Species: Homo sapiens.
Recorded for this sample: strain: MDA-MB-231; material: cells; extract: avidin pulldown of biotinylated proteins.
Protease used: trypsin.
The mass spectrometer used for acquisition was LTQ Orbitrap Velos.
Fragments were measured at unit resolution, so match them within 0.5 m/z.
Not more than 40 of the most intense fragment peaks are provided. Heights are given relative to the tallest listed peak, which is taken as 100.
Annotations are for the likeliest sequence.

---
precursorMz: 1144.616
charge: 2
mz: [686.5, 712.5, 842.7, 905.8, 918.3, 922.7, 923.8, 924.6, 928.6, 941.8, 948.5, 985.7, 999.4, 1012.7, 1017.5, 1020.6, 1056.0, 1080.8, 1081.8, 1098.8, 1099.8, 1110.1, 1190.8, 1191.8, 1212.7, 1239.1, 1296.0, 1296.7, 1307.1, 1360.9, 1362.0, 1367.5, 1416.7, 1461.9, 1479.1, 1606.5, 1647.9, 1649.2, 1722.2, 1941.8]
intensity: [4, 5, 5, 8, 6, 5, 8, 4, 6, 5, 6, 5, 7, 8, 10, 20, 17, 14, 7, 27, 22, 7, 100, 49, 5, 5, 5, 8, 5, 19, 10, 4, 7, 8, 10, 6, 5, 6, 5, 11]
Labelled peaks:
ion	m/z
y6	712.5
b7	928.6
b8	985.7
b19²⁺	1056.0
b9-H2O	1080.8
b9-H2O+i	1081.8
b9	1098.8
b9+i	1099.8
y11	1190.8
y11+i	1191.8
y13	1360.9
y13+i	1362.0
y14	1461.9
y15	1647.9
Plausible peptides:
  LWEVLWTGLPGPNLHLLVAC[+57.0215] (prob. 0.90)
Modifications: carbamidomethylation on C20; Formula: C109H166N26O26S; Protein match: TBC1 domain family member 17 (TBC1D17, Q9HA65); Taxon: Homo sapiens; Cleavage: one end was not made by the enzyme